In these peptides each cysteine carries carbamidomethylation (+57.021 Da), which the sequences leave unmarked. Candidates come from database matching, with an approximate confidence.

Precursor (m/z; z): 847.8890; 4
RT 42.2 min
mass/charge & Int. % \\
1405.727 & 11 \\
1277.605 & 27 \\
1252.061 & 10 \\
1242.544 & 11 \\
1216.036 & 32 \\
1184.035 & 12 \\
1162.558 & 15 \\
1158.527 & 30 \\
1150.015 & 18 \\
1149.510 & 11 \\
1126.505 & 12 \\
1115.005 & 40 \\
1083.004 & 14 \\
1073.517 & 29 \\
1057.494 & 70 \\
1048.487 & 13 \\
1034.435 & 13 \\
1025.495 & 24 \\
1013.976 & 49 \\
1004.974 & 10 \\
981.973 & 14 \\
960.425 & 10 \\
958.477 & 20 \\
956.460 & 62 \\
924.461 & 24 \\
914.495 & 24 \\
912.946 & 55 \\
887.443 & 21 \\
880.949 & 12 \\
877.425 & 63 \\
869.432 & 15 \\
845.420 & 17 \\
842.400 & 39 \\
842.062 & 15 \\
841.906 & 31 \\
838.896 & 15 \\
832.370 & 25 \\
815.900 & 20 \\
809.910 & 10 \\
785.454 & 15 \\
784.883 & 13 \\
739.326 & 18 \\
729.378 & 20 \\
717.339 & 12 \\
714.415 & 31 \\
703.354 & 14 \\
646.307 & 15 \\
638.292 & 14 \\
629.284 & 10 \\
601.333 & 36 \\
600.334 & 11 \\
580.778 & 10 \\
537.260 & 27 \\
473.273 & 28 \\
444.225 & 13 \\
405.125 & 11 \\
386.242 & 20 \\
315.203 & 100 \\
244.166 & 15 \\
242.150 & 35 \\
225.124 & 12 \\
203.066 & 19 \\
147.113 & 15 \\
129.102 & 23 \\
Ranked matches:
1. IQKTEESAADSDSDSAANYKDTM[Oxidation]EALQSAPAK: 99%
Elemental formula: C138H222N38O59S; Monoisotopic mass: 3387.5260 Da; Explained intensity: 83%; Bonds covered: 24 of 31; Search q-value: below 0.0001; Protein match: Protein TIC 100 (KIW84_057159, A0A9D4X3G5); Precursor neutral mass: 3387.527 Da
Peaks accounted for: y1-H2O 129.102; y1 147.113; DS internal 203.066; b2-NH3 225.124; b2 242.150; y3 315.203; y4 386.242; DSDS internal 405.125; b8^2+ 444.225; y5 473.273; b10^2+ 537.260; b11^2+ 580.778; b5 600.334; y6 601.333; b12-H2O^2+ 629.284; b12^2+ 638.292; y13^2+ 703.354; y7 714.415; b6 729.378; b14^2+ 739.326; y14^2+ 784.883; y8 785.454; y15-CH4SO^2+ 809.910; y15^2+ 841.906; b8-H2O 869.432; y16^2+ 877.425; y17-CH4SO^2+ 880.949; b8 887.443; y17^2+ 912.946; y9 914.495; y18-CH4SO^2+ 924.461; y18^2+ 956.460; b9 958.477; y19-CH4SO^2+ 981.973; y19-H2O^2+ 1004.974; y19^2+ 1013.976; y20-CH4SO^2+ 1025.495; y20-H2O^2+ 1048.487; y20^2+ 1057.494; b10 1073.517; y21-CH4SO^2+ 1083.004; y21^2+ 1115.005; y22-H2O^2+ 1149.510; y22-NH3^2+ 1150.015; y22^2+ 1158.527; y23-CH4SO^2+ 1184.035; y23^2+ 1216.036; y24-H2O^2+ 1242.544; y12 1277.605

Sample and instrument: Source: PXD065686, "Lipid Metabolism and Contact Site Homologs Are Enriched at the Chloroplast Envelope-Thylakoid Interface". Source organism: Lathyrus oleraceus. Sample details: material: chloroplast membrane fraction; extract: sucrose gradient membrane fraction, in-gel tryptic digest. Protease for the digest: trypsin. Mass spectrometer used: Orbitrap Eclipse.